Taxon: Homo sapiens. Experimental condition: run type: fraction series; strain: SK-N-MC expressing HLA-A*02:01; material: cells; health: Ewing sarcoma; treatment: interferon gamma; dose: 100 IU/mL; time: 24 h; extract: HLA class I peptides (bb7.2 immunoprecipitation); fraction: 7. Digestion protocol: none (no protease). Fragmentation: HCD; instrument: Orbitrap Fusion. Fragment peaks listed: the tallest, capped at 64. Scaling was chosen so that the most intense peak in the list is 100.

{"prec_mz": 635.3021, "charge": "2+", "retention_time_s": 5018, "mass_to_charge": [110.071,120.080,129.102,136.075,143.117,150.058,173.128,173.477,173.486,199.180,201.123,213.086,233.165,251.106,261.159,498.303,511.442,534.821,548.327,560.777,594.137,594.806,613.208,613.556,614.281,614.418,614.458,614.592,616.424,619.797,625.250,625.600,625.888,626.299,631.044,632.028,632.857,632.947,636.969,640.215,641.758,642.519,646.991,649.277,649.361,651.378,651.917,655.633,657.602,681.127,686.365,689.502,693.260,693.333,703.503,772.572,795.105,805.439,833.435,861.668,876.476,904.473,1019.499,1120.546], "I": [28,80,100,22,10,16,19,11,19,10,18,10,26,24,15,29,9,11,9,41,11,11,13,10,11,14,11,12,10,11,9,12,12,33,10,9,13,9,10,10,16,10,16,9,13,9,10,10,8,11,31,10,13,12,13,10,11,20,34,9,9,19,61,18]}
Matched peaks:
imm F	120.08
y1	150.06
y2	251.11
b4	498.30
b10 2+	560.78
precursor-H2O 2+	626.30
b6	686.37
a7	805.44
b7	833.44
a8	876.48
b8	904.47
b9	1019.50
b10	1120.55
Putative peptide: RILDMGFADTM
Match probability: 99%
Competing matches: none found
Mods: none; Monoisotopic mass: 1268.5893 Da; Mass error: +0.2 ppm; Explained intensity: 37%; Cleavages seen: 6 of 10; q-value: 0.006; Protein: Probable ATP-dependent RNA helicase DDX10 (DDX10, Q13206); Residues: 226-236; Organism: Homo sapiens